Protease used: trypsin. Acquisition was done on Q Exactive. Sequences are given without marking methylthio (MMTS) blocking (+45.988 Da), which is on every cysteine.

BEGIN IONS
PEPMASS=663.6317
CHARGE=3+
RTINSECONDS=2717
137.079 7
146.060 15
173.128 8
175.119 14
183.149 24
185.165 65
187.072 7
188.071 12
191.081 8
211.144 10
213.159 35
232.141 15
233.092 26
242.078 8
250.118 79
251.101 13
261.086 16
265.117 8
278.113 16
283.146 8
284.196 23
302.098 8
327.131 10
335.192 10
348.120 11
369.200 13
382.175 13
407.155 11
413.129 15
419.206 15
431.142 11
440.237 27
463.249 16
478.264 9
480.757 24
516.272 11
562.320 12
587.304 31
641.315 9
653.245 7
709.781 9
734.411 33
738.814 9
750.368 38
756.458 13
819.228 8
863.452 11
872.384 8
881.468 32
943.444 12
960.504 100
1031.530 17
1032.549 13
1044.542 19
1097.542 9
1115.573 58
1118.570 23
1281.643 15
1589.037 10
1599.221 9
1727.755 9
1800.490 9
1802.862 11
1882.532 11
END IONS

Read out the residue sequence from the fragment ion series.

For the precursor at m/z 663.6317 in charge state 3+, the neutral mass is 1987.873 Da.

Beginning at water plus a proton (19.018), read the y ions from the C-terminus:
y1 175.119: +156.101 = R
y2 232.141: +57.022 = G
y3 369.200: +137.059 = H
y4 440.237: +71.037 = A
y5 587.304: +147.067 = F
y6 750.368: +163.064 = Y
y7 863.452: +113.084 = L/I
y8 960.504: +97.052 = P
y9 1031.530: +71.026 = A
y10 1118.570: +87.040 = S
y11 1281.643: +163.073 = Y
From the final y ion to the full peptide (MH+): 707.24 = an unassigned stretch

We read the b series from the N-terminus, starting from a proton (1.007):
b2 278.113: +277.106 = a gap that could be C(+45.99) + K, or N + Y
b3 407.155: +129.042 = E

b 407.155 plus y 1281.643 differs from the neutral mass plus two protons by 301.09 = a gap that could be D + W

Sequence with mass gaps: [277.106]E[301.09]YSAPLYFAHGR. Mass does not tell L from I, so L stands for either.

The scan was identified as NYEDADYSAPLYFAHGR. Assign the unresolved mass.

277.106 = NY (calculated 277.106)
301.09 = DAD (calculated 301.091)
Its calculated mass is 1987.870 Da, and the precursor gives 1987.873.

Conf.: 99%
Peaks accounted for: 175.119 y1, 183.149 internal PL-CO, 187.072 internal DA, 211.144 internal PL, 232.141 y2, 233.092 internal YS-H2O, 250.118 a2, 251.101 internal YS, 261.086 b2-NH3, 278.113 b2, 302.098 internal DAD, 369.200 y3, 382.175 internal YFA, 407.155 b3, 431.142 internal EDAD, 440.237 y4, 480.757 y8^2, 516.272 y9^2, 587.304 y5, 641.315 y11^2, 750.368 y6, 863.452 y7, 960.504 y8, 1031.530 y9, 1118.570 y10, 1281.643 y11
Probably mixed in: VIAYFATVGASTK [z=2] - 213.159 b2, 284.196 b3, 335.192 y3, 463.249 y5, 562.320 y6, 881.468 y9, 1044.542 y10, 1115.573 y11